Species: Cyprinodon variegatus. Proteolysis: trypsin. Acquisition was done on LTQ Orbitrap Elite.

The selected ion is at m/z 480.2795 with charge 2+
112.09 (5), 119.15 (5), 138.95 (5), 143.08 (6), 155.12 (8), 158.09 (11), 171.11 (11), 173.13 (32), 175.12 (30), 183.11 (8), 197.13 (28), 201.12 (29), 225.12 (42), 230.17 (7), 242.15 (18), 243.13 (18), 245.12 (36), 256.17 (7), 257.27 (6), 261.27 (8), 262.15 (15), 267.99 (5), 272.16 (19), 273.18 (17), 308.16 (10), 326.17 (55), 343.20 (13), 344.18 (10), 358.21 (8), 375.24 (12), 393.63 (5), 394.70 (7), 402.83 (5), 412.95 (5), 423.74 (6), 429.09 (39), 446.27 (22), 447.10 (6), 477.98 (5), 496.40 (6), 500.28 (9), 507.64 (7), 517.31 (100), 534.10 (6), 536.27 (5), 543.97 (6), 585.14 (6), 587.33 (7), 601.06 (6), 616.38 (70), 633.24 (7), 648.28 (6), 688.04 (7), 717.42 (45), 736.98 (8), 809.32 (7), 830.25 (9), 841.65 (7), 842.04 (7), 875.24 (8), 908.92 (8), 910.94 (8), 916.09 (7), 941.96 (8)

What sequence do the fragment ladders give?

Precursor m/z = 480.2795, charge = 2+, neutral mass = 958.544 Da.

y series read C-terminus first; origin at water plus a proton (19.018):
y1 175.12: +156.10 = R
y2 262.15: +87.03 = S
y3 375.24: +113.09 = L/I
y4 446.27: +71.03 = A
y5 517.31: +71.04 = A
y6 616.38: +99.07 = V
y7 717.42: +101.04 = T
From the final y ion to the full peptide (MH+): 242.13 = a gap that fits E + L/I (order open)

b ladder (N-terminus first), start = proton (1.007):
b2 243.13: +242.12 = a gap that fits E + L/I (order open)
b3 344.18: +101.05 = T

That gives [242.12 Da]TVAALSR; these steps do not settle the rest. Read L as L or I.

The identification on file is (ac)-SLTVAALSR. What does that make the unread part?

242.12 = (ac)-SL (calculated 242.127)
Whole peptide: calculated 958.545 Da, measured 958.544.

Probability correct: 99%
Assignments:
- immonium R-17, 112.09
- internal AA, 143.08
- y1-17, 158.09
- internal VA, 171.11
- internal TV-28, 173.13
- y1, 175.12
- internal TV-18, 183.11
- internal TV, 201.12
- b2-18, 225.12
- internal VAA, 242.15
- b2, 243.13
- y2-17, 245.12
- internal AAL, 256.17
- y2, 262.15
- internal TVA, 272.16
- b3-18, 326.17
- internal TVAA, 343.20
- b3, 344.18
- y3-17, 358.21
- y3, 375.24
- y4, 446.27
- y5-17, 500.28
- y5, 517.31
- y6, 616.38
- y7, 717.42